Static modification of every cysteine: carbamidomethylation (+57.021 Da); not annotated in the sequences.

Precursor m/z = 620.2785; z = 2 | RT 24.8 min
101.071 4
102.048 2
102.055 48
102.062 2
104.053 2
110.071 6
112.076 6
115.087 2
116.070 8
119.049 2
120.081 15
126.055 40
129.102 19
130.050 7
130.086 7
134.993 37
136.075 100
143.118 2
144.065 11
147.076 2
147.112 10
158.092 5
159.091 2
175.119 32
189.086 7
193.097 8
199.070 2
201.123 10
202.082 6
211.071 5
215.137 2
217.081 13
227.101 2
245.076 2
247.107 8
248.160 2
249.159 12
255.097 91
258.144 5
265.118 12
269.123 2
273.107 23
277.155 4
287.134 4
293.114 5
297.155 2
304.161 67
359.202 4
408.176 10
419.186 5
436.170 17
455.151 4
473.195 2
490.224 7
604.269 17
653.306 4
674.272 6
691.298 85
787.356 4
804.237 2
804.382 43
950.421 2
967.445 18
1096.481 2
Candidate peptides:
#1 [+42.0106]-TEYLSNADER (0.99)
Chemical formula: C51H78N14O22
Calculated mass: 1238.5415 Da
Error: +0.8 ppm
Share of listed intensity explained: 75%
Bonds covered: 9 of 9
Protein: Cytoplasmic dynein 1 heavy chain 1 (DYNC1H1, Q14204)
Taxon: Homo sapiens
Observed mass: 1238.542 Da
Residues whose order the peaks leave open: none
Peak labels: y1+ at 175.119; y2+ at 304.161; y3+ at 419.186; y4+ at 490.224; y5+ at 604.269; y6+ at 691.298; y7+ at 804.382; y8+ at 967.445; y9+ at 1096.481; b1+ at 144.065; b2+ at 273.107; b3+ at 436.170; y1-NH3+ at 158.092; y2-NH3+ at 287.134; y4-NH3+ at 473.195; y6-NH3+ at 674.272; y7-NH3+ at 787.356; y8-NH3+ at 950.421; b2-H2O+ at 255.097; a1+ at 116.070; a3+ at 408.176; internal LS at 201.123; internal SN at 202.082; internal DE-CO at 217.081; internal DE at 245.076; internal YL-CO at 249.159; internal EY-CO at 265.118; internal YL at 277.155; internal EY at 293.114; imm. E at 102.055; imm. Y at 136.075

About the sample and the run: The origin of the sample is Homo sapiens. Sample conditions: run type: fraction series; material: post-mortem brain tissue; clinical group: dementia; fraction: ERLIC fraction 17. Protein digestion was performed with trypsin. The fragmentation method was HCD.